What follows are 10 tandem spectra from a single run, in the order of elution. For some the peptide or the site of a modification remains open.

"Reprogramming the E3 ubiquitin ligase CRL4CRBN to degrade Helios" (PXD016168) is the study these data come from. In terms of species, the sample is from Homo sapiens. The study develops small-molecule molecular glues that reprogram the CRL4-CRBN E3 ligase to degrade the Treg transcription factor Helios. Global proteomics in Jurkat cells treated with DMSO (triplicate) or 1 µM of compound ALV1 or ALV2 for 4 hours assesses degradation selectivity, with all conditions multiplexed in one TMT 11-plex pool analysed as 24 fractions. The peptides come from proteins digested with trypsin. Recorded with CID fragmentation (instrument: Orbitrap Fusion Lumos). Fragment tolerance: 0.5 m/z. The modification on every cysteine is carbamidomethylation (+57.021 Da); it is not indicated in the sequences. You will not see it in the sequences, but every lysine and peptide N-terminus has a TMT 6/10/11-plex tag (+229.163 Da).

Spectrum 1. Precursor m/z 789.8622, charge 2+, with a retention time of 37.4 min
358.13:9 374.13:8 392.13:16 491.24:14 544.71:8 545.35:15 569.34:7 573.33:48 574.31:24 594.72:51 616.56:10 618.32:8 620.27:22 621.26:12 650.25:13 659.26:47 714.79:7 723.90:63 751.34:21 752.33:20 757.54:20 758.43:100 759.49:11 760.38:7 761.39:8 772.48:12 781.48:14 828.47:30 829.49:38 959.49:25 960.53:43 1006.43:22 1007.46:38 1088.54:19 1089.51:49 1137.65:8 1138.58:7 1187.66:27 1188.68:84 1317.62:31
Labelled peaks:
392.13,y(3)+ +EED
491.24,y(4)+ +V
620.27,y(5)+ +E
751.34,y(6)+ +M
1006.43,y(9)+ +PSA
358.13,b(1)+ +Q
573.33,b(3)+ +TN
757.54,b(5)+ +PS
828.47,b(6)+ +A
959.49,b(7)+ +M
1088.54,b(8)+ +E
1187.66,b(9)+ +V
374.13,y(3)-H2O+
545.35,a(3)+
574.31,b(3)+ 13C
621.26,y(5)+ 13C
Proposed sequence: QTNPSAMEVEED, 0.99
Formula: C61[13C]4H104N15[15N]O27S; Precursor mass error: +1.0 ppm; Species: Homo sapiens

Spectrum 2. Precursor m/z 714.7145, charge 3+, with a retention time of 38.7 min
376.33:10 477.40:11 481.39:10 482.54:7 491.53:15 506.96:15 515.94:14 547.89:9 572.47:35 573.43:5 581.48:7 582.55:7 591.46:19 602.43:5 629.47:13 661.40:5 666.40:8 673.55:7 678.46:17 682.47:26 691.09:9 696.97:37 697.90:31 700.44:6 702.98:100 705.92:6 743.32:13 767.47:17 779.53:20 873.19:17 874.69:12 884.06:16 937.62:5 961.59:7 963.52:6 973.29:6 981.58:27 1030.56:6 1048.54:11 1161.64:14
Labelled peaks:
376.33,y(1)+ +K
477.40,y(2)+ +T
591.46,y(3)+ +N
678.46,y(4)+ +S
779.53,y(5)+ +T
981.58,y(7)+ +N(deam)S
491.53,y(7)++
547.89,y(8)++ +L
602.43,b(4)+
874.69,b(7)+ +TGN
961.59,b(8)+ +S
481.39,b(8)++
1048.54,b(9)+ +S
1161.64,b(10)+ +L
581.48,b(10)++
682.47,b(12)++ +N(deam)S
884.06,b(16)++
661.40,y(4)-NH3+
963.52,y(7)-H2O+
582.55,y(9)-H2O++
1030.56,b(9)-H2O+
515.94,b(9)-H2O++
572.47,b(10)-H2O++
673.55,b(12)-H2O++
767.47,b(14)-H2O++
Proposed sequence: GLTTTGNSSLN(deam)STSNTK, 0.95
Formula: C82[13C]8H154N22[15N]2O35; Precursor mass error: -0.0 ppm; Species: Homo sapiens

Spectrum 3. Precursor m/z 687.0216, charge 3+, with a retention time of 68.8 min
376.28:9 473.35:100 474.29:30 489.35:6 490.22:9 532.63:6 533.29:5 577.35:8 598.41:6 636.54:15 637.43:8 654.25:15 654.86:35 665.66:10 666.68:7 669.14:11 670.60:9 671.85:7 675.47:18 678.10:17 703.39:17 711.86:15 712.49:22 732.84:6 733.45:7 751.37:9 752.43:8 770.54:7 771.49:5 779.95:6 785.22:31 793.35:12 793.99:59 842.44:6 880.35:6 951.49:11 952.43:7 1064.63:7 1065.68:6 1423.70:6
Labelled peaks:
376.28,y(1)+ +K
473.35,y(2)+ +P
636.54,y(3)+ +Y
751.37,y(4)+ +D
880.35,y(5)+ +E
785.22,y(12)++
490.22,b(2)+ +M(ox)I
577.35,b(3)+ +S
951.49,b(7)+
1064.63,b(8)+ +L
654.25,b(10)++ +NE
711.86,b(11)++ +D
793.35,b(12)++ +Y
733.45,y(4)-H2O+
474.29,y(2)+ 13C
637.43,y(3)+ 13C
952.43,b(7)+ 13C
1065.68,b(8)+ 13C
Proposed sequence: M(ox)ISTGSELNEDYPK picked at isotope +1, 0.99
Formula: C83[13C]8H146N18[15N]2O31S; Species: Homo sapiens

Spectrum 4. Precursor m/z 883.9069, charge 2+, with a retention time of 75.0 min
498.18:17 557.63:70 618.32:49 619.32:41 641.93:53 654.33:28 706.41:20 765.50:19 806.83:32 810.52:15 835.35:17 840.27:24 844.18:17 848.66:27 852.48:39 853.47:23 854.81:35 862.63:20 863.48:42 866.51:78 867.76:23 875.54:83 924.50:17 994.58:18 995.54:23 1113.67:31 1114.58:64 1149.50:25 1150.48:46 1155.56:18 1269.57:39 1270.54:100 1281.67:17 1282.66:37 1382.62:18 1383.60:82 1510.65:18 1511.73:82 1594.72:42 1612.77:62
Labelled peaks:
498.18,y(4)+
844.18,y(7)+ +ACD
1149.50,y(10)+ +FGT
618.32,b(3)+ +ICD
765.50,b(4)+ +F
994.58,b(7)+ +GTA
1269.57,b(9)+ +CD
1382.62,b(10)+ +I
1510.65,b(11)+ +Q
Proposed sequence: ICDFGTACDIQTH, 0.98
Formula: C71[13C]4H116N19[15N]O25S2; Precursor mass error: +1.5 ppm; Species: Homo sapiens

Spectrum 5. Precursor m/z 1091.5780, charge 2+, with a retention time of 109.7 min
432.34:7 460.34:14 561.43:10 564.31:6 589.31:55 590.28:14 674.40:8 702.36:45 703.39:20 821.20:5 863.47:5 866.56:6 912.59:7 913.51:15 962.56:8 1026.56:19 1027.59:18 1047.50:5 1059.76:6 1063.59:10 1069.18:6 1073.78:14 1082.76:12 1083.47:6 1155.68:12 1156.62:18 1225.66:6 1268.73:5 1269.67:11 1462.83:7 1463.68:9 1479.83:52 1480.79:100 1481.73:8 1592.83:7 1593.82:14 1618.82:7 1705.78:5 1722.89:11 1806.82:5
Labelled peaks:
564.31,y(3)+ +STK
912.59,y(6)+ +SNF
1027.59,y(7)+ +N(deam)
1156.62,y(8)+ +E
1269.67,y(9)+ +L
1480.79,y(11)+ +PN
1593.82,y(12)+ +I
1722.89,y(13)+ +E
589.31,b(3)+ +TEE
702.36,b(4)+ +I
913.51,b(6)+ +PN
1026.56,b(7)+ +L
1155.68,b(8)+ +E
1618.82,b(12)+
1806.82,b(14)+ +ST
1462.83,y(11)-H2O+
1463.68,y(11)-NH3+
432.34,a(2)+
561.43,a(3)+
674.40,a(4)+
460.34,b(2)+ or y(2)-NH3+
1082.76,precursor-H2O++
590.28,b(3)+ 13C
703.39,b(4)+ 13C
1481.73,y(11)+ 13C
Proposed sequence: TEEIPNLEN(deam)SNFSTK, 0.75; or TEEIPNLENSN(deam)FSTK, 0.10
Species: Homo sapiens

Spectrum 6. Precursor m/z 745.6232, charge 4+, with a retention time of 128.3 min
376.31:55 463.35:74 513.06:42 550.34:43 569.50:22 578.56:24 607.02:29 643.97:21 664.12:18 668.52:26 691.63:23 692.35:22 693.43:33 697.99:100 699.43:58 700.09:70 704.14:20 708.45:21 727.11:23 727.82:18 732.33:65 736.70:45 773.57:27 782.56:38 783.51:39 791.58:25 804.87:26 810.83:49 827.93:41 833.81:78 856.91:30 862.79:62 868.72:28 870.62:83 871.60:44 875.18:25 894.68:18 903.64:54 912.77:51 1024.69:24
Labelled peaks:
376.31,y(1)+ +K
463.35,y(2)+ +S
550.34,y(3)+ +S
708.45,y(5)+ +GT
791.58,y(12)++
912.77,y(15)++ +GNA
569.50,b(3)+ +ILL
668.52,b(4)+ +V
783.51,b(5)+ +D
870.62,b(6)+ +S
1024.69,b(8)+ +PG
578.56,b(9)++ +M
607.02,b(10)++ +G
664.12,b(11)++ +N
699.43,b(12)++ +A
871.60,b(6)+ 13C
Proposed sequence: ILLVDSPGMGNADDEQQEEGTSSK picked at isotope +1, 0.90
Formula: C118[13C]8H206N30[15N]2O48S; Species: Homo sapiens

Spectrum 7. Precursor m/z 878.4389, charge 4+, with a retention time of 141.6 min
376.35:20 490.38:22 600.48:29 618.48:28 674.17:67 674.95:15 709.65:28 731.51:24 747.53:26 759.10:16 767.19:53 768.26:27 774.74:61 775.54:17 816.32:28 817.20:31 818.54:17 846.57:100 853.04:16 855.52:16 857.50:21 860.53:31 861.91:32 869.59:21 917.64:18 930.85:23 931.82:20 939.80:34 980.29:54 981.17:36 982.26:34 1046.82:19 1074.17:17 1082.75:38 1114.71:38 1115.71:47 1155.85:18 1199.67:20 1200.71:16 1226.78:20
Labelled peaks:
376.35,y(1)+ +K
490.38,y(2)+ +N
618.48,y(3)+ +Q
747.53,y(4)+ +E
860.53,y(5)+ +L
917.64,y(6)+ +G
674.17,y(10)++
709.65,y(11)++ +A
767.19,y(12)++ +D
1155.85,y(19)++
731.51,b(5)+
818.54,b(6)+ +S
1199.67,b(10)+
939.80,b(16)++
1046.82,b(18)++ +VD
857.50,b(7)-H2O+
980.29,b(17)-H2O++
600.48,y(3)-H2O+ or b(10)++
1200.71,b(10)+ 13C
Proposed sequence: DLDSASGPQVSNFTQTVDAPNSMGLEQNK picked at isotope +2, 0.85; or DLDSASGPQVSN(deam)FTQTVDAPNSMGLEQNK picked at isotope +1, 0.10
Either deamidation, or the instrument picked a heavier isotope.
Formula: C142[13C]8H240N38[15N]2O54S; Species: Homo sapiens

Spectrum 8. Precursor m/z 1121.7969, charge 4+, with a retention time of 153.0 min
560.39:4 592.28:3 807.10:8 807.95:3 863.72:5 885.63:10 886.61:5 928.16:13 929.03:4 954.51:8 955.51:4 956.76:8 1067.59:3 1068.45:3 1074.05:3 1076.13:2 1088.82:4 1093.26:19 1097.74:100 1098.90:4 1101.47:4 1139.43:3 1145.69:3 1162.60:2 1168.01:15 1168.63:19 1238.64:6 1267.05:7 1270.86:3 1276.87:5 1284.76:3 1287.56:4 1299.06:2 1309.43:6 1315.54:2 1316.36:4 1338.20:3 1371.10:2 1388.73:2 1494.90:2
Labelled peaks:
560.39,y(3)+ +LAK
885.63,y(6)+ +PLD
592.28,b(3)+ +CSD
954.51,b(7)+
807.10,b(13)++
928.16,b(15)++ +LE
1284.76,b(22)++
1168.01,b(20)++ or b(31)-H3PO4+++
1097.74,precursor-H3PO4++++
886.61,y(6)+ 13C
955.51,b(7)+ 13C
Proposed sequence: CSDAAGYPHATHDLEGPPLDAYSIQGQHTIS(ph)PLDLAK, 0.75; or CSDAAGYPHATHDLEGPPLDAYS(ph)IQGQHTISPLDLAK, 0.05
The site of the modification is ambiguous.

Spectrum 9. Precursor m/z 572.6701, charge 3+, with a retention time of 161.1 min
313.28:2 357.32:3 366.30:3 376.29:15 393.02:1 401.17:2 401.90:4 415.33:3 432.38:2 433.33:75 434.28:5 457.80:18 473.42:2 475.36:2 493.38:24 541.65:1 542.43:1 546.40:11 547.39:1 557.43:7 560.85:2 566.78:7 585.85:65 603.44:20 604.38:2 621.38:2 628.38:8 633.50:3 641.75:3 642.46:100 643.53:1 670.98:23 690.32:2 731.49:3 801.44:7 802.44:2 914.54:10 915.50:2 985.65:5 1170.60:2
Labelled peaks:
376.29,y(1)+ +K
433.33,y(2)+ +G
546.40,y(3)+ +I
603.44,y(4)+ +G
731.49,y(5)+ +Q
366.30,y(5)++
401.90,y(6)++ +A
801.44,b(5)+
914.54,b(6)+ +I
457.80,b(6)++
985.65,b(7)+ +A
493.38,b(7)++
557.43,b(8)++ +Q
1170.60,b(9)+ +G
585.85,b(9)++
642.46,b(10)++ +I
670.98,b(11)++ +G
415.33,y(2)-H2O+
633.50,b(10)-H2O++
566.78,precursor-H2O+++
434.28,y(2)+ 13C
547.39,y(3)+ 13C
604.38,y(4)+ 13C
Proposed sequence: N(deam)IEDVIAQGIGK, 0.95
Formula: C70[13C]8H132N16[15N]2O24; Precursor mass error: +0.8 ppm; Species: Homo sapiens

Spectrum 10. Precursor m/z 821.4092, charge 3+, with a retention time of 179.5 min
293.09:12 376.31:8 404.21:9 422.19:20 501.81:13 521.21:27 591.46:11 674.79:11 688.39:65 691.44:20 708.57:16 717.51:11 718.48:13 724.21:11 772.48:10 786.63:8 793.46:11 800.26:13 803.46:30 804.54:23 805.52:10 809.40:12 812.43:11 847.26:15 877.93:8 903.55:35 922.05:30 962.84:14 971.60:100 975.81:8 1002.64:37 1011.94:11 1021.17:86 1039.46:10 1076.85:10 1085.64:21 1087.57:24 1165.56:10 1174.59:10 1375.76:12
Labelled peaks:
293.09,y(2)+ +CN
422.19,y(3)+ +E
521.21,y(4)+ +V
1087.57,y(10)+
903.55,b(6)+
1002.64,b(7)+ +V
501.81,b(7)++
1375.76,b(11)+
688.39,b(11)++
772.48,b(13)++ +PA
922.05,b(16)++ +VEA
971.60,b(17)++ +V
1021.17,b(18)++ +V
1085.64,b(19)++ +E
1165.56,b(20)++ +C
404.21,y(3)-H2O+
803.46,y(7)-NH3+
962.84,b(17)-H2O++
1076.85,b(19)-H2O++
691.44,b(4)+ or y(6)+
1174.59,y(11)+ or b(9)+
Proposed sequence: CSTLLVVGDNSPAVEAVVECN, 0.90
Formula: C100[13C]4H173N26[15N]O37S2; Precursor mass error: +1.1 ppm; Species: Homo sapiens